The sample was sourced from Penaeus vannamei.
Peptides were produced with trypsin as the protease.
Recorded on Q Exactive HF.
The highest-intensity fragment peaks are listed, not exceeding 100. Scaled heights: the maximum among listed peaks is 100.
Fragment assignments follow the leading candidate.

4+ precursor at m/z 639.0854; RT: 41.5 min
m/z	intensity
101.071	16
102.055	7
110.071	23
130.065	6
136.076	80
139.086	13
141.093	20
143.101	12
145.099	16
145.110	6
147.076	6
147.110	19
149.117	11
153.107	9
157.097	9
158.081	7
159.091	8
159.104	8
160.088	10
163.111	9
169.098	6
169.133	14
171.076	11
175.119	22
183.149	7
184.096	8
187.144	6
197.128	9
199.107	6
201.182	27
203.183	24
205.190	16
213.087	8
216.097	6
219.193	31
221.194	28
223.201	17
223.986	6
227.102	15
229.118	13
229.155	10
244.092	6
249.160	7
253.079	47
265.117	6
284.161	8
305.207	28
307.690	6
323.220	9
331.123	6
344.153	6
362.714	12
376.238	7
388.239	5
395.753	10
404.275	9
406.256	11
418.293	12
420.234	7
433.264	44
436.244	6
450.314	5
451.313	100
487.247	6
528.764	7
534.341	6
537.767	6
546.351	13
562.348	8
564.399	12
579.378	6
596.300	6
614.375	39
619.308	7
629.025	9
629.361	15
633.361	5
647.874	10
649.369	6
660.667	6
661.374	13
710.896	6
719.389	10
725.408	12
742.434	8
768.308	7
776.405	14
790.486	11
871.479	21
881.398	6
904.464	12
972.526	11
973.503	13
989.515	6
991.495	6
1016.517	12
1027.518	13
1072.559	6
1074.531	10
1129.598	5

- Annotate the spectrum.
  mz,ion
101.07,imm Q
136.08,imm Y
216.10,int(SGA)
305.21,cleaved tag
307.69,y2²⁺
331.12,int(DQS)
344.15,int(SGAQ)
433.26,b1
451.31,y1
546.35,b2
614.38,y2
661.37,b3
725.41,y3-NH3
742.43,y3
776.41,b4
904.46,b5
973.50,b6-H2O
991.50,b6
1072.56,y7
1074.53,b7-H2O

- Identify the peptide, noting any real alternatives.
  {"[+304.2054]-QIDDQSTYLLDSGAQYK[+304.2054]": "very strong"}